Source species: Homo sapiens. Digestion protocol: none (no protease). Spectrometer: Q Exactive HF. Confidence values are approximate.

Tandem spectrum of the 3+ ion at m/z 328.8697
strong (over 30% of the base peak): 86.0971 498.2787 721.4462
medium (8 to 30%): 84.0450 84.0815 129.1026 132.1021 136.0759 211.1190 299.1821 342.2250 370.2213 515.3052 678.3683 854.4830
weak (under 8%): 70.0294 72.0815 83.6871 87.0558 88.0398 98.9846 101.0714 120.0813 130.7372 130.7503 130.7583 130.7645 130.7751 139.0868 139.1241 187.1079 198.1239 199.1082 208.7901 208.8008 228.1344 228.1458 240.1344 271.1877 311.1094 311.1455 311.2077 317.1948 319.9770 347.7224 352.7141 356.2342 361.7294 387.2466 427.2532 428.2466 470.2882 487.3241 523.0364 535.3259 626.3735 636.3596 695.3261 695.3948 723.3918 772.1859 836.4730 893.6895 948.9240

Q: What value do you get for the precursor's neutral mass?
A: It is 983.587 Da, since (m/z − 1.00728) × 3 gives that value.

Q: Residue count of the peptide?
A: 9 residues in total.

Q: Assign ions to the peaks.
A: {"Q-NH3 immonium": 84.05, "K-NH3 immonium": 84.08, "L/I immonium": 86.10, "N immonium": 87.06, "Q immonium": 101.07, "y1": 132.10, "b2-NH3": 211.12, "y2-H2O": 228.13, "b2": 228.15, "a3": 271.19, "b3": 299.18, "a4": 342.23, "b4": 370.22, "b8 2+": 427.25, "y4": 487.32, "b5": 498.28, "b6": 626.37, "b7-H2O": 721.45, "b8-NH3": 836.47}

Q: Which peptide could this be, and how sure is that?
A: ARAAQKLNL
Probability correct: 99%